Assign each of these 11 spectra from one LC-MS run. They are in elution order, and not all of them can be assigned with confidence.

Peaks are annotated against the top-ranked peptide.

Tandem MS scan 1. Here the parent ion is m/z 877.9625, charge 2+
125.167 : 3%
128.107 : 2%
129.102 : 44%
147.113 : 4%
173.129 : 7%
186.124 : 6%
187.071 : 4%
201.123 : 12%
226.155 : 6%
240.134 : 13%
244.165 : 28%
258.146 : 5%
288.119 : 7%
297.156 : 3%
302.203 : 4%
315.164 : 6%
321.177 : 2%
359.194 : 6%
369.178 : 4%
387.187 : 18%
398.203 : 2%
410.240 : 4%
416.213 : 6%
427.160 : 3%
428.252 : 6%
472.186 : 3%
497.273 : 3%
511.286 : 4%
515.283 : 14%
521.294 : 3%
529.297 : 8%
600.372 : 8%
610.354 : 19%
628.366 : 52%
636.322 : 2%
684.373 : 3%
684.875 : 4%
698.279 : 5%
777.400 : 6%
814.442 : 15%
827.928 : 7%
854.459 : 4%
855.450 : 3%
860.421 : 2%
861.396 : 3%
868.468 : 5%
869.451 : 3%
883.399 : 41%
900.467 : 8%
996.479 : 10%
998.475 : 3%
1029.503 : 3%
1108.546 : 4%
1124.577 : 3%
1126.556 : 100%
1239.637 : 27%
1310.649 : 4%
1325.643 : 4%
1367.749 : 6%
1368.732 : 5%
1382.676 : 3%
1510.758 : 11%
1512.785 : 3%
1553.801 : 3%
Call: not identified

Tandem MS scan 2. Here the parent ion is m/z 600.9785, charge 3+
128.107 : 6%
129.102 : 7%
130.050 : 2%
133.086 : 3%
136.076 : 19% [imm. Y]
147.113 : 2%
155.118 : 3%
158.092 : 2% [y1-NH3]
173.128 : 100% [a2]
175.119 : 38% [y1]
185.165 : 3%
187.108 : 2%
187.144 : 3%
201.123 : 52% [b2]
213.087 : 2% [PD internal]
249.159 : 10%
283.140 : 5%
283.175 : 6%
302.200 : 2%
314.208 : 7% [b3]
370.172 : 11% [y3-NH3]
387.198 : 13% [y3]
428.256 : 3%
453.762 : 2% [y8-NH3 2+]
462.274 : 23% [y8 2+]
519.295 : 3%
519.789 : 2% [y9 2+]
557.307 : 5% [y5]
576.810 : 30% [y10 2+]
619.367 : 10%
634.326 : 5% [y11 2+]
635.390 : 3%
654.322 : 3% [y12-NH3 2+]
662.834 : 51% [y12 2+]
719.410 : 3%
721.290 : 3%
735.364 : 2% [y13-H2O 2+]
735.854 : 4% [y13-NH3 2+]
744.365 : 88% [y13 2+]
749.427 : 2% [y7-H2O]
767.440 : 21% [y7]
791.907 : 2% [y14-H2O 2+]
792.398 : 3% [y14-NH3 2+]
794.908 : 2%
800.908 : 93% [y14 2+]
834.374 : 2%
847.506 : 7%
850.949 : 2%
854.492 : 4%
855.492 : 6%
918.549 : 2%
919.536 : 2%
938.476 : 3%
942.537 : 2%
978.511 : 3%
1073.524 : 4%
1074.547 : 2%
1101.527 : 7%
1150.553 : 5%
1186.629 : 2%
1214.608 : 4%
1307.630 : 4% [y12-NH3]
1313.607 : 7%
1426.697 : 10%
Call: TVIYGDNDRPLGIPDR (75%) / something unlisted (25%)

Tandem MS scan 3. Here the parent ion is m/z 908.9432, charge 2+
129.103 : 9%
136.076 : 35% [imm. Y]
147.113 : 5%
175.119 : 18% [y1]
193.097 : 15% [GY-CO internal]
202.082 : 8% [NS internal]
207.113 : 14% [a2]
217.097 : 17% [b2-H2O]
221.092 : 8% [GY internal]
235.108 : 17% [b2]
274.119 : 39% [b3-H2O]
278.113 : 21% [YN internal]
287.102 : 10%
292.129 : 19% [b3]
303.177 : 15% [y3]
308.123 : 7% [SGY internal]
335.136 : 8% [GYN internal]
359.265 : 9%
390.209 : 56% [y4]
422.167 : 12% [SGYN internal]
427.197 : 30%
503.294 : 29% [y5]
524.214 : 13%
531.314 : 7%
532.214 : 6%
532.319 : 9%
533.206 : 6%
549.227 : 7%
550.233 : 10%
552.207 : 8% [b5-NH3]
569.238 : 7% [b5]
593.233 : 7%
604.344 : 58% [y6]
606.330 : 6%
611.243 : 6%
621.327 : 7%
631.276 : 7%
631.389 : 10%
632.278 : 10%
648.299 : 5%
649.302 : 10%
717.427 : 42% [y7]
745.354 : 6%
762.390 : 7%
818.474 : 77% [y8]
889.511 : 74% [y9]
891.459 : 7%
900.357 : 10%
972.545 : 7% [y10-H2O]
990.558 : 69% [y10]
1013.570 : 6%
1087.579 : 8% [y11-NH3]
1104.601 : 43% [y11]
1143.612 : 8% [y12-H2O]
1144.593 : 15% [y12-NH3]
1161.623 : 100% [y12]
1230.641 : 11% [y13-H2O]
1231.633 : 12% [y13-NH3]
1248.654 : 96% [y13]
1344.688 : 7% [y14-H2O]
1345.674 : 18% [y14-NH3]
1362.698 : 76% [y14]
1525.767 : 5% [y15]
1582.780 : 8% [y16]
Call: FSGYNSGNTATLTISGAR (75%) / something unlisted (25%)

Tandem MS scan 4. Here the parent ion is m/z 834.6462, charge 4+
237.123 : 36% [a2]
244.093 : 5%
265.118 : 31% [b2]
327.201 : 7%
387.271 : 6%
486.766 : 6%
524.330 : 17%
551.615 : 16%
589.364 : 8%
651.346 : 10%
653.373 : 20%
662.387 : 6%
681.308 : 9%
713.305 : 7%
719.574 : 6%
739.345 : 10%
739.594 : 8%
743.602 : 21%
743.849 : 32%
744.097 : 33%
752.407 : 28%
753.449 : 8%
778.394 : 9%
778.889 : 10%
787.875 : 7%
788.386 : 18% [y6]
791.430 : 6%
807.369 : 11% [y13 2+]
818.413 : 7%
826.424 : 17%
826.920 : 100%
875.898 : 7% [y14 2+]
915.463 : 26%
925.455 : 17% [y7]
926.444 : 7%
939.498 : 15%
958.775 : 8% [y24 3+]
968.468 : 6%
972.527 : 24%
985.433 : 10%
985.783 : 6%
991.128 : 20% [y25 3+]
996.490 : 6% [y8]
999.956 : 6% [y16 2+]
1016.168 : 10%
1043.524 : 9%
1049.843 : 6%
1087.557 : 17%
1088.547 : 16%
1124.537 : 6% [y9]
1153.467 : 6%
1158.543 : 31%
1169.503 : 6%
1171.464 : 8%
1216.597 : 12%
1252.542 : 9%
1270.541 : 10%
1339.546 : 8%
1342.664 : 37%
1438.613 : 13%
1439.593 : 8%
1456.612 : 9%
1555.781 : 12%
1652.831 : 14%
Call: TYVPPSTSQDLFTFHTDLC(+57.02)QAHNEELQR with an M+1 precursor (90%)

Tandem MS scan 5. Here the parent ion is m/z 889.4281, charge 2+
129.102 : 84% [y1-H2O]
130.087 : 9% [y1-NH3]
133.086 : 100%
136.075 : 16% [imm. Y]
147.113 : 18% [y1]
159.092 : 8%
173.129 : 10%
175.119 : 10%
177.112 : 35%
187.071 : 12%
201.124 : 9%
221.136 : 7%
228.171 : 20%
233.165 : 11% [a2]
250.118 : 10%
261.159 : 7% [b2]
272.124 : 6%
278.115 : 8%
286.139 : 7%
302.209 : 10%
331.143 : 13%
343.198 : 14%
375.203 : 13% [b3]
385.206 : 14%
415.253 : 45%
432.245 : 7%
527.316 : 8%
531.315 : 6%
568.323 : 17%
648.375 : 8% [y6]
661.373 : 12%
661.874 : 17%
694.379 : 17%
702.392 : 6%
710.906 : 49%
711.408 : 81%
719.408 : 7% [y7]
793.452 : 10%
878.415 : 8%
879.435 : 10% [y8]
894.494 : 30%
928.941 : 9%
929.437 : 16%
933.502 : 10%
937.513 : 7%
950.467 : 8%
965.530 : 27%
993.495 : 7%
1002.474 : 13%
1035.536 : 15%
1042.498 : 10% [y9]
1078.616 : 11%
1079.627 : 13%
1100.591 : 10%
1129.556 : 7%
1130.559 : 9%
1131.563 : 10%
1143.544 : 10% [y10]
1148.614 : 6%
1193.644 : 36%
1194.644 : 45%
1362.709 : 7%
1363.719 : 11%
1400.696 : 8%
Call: LFNMQTYC(+57.02)AGPAYLK with an M+1 precursor (90%)

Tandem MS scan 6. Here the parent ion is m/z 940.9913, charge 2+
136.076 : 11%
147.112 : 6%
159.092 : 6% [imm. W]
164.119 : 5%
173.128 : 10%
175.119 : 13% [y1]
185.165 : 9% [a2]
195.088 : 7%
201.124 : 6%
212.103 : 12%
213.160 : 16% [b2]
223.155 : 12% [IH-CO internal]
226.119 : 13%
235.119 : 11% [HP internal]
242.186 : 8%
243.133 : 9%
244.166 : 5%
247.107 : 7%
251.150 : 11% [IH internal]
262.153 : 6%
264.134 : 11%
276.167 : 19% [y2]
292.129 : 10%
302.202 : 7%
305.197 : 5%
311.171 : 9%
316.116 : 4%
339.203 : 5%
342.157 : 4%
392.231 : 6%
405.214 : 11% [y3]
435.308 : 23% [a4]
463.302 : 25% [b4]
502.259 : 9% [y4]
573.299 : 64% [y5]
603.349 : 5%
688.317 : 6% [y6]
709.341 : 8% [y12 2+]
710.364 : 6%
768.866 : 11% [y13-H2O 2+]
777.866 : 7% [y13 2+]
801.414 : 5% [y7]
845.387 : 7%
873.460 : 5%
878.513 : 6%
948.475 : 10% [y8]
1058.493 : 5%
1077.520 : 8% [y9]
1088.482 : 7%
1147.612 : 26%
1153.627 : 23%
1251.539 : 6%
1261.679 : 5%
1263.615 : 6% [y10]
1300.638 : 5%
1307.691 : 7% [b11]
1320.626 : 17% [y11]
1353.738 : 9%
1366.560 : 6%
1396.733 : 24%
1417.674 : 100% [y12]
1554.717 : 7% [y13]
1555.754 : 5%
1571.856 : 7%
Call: VIIHPGWEFLDAPETR with an M+1 precursor (99%)

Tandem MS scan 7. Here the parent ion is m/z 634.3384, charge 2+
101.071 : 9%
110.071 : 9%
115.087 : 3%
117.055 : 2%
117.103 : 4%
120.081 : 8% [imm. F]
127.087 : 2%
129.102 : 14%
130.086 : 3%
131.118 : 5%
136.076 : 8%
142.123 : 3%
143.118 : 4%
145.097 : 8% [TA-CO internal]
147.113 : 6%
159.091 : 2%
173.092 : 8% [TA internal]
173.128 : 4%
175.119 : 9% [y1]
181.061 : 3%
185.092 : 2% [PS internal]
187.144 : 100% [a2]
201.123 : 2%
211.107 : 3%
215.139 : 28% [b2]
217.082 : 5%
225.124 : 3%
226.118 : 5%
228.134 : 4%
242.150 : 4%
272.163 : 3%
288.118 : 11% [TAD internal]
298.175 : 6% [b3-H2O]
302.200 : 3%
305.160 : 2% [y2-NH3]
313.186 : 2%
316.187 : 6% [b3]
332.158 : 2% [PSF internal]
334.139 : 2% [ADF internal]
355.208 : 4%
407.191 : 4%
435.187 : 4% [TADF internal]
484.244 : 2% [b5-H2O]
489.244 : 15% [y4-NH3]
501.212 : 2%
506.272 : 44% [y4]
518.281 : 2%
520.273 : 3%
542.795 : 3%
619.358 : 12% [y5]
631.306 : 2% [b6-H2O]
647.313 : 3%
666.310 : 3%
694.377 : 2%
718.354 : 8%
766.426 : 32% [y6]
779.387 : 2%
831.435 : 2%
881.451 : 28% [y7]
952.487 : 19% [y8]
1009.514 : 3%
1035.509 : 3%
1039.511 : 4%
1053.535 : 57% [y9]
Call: TITADFIPSFR (99%)

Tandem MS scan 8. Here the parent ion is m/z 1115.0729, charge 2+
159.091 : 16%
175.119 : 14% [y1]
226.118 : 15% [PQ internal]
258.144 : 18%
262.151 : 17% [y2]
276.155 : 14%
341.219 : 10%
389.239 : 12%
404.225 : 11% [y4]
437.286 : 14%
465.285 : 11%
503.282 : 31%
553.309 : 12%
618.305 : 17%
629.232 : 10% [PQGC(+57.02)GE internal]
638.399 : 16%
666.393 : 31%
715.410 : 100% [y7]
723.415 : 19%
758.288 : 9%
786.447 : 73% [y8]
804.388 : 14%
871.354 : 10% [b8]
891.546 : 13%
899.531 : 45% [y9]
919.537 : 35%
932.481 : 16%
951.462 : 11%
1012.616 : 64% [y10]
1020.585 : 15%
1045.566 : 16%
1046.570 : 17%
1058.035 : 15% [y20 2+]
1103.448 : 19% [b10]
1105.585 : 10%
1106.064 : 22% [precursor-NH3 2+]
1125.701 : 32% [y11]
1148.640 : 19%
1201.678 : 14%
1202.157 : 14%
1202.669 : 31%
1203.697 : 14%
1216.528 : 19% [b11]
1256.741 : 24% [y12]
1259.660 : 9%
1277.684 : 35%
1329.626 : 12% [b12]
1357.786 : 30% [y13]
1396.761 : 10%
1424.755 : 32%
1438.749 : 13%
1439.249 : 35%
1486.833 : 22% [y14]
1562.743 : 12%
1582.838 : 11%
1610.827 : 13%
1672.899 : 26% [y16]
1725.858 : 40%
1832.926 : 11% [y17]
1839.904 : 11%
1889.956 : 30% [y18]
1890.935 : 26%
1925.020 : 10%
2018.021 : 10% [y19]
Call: LPQGC(+57.02)GEQ(+0.98)TMILLAPTLAASR with an M+1 precursor (90%)

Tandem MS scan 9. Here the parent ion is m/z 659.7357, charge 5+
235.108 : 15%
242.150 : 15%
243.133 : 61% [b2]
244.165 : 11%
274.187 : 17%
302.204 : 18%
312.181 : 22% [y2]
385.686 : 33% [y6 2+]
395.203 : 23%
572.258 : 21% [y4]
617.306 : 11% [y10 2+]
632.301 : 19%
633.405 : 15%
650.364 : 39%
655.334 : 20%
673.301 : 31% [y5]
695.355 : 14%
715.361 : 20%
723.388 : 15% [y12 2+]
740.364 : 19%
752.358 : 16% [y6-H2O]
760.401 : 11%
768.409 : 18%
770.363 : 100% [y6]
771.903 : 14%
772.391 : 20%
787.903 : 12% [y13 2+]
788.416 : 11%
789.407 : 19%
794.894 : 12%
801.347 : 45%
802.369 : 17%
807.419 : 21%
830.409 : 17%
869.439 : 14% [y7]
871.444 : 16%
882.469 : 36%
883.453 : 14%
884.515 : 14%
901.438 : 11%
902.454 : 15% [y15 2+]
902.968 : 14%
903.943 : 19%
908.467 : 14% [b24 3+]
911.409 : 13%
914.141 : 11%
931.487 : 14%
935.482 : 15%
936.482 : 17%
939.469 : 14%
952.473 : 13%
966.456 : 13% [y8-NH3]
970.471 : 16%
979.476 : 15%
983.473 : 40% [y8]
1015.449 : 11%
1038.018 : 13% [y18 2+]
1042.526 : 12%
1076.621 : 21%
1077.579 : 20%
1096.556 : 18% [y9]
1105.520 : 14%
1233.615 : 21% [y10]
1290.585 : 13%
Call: LETPDFELFKDGVTQELVHLNVPTMEHR (40%) / something unlisted (60%)

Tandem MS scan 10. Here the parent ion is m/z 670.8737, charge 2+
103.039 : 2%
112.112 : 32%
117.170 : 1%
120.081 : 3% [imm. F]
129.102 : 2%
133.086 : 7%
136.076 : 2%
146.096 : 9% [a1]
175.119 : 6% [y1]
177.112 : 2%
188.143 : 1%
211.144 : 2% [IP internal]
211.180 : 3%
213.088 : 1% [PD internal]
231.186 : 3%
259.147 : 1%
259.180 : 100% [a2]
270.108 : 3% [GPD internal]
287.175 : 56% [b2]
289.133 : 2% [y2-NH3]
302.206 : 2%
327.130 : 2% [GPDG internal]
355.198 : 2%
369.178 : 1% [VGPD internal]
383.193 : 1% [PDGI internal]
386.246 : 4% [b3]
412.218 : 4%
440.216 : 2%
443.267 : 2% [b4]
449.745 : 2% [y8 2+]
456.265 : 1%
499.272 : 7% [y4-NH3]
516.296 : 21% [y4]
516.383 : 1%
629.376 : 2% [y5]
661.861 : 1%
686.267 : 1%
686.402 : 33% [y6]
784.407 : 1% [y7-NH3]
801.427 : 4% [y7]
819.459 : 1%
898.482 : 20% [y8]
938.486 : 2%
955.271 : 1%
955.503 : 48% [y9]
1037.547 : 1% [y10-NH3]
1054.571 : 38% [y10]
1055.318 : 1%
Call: (+26.02)-FLVGPDGIPIMR (75%) / something unlisted (25%)

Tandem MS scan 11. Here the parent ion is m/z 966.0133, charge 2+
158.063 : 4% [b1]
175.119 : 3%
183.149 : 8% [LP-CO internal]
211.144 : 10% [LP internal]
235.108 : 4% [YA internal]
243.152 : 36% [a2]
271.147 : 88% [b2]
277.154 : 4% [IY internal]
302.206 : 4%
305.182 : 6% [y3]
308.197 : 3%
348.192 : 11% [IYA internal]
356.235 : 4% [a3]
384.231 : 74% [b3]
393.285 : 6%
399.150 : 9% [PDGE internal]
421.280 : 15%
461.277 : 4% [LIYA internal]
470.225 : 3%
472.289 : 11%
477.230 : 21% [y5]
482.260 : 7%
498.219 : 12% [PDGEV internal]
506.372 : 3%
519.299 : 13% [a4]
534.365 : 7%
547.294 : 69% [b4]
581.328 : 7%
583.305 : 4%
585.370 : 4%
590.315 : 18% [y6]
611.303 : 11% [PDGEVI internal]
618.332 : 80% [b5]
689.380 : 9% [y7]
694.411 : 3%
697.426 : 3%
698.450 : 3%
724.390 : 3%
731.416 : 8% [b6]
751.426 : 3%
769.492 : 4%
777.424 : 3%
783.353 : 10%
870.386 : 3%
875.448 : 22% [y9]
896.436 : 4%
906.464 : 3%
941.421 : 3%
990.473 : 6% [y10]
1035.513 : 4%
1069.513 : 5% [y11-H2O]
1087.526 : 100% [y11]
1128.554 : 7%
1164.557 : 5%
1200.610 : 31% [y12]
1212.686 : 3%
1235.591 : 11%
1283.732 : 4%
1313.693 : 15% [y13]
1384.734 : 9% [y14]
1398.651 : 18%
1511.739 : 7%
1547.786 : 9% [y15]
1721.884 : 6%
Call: (+26.02)-MLIYAILPDGEVIGDSAK (90%)

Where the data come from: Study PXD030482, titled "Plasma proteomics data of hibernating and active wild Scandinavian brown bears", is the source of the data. The specimen is from Ursus arctos arctos. The enzyme used for digestion was trypsin. Instrument: Q Exactive HF (fragmentation by HCD).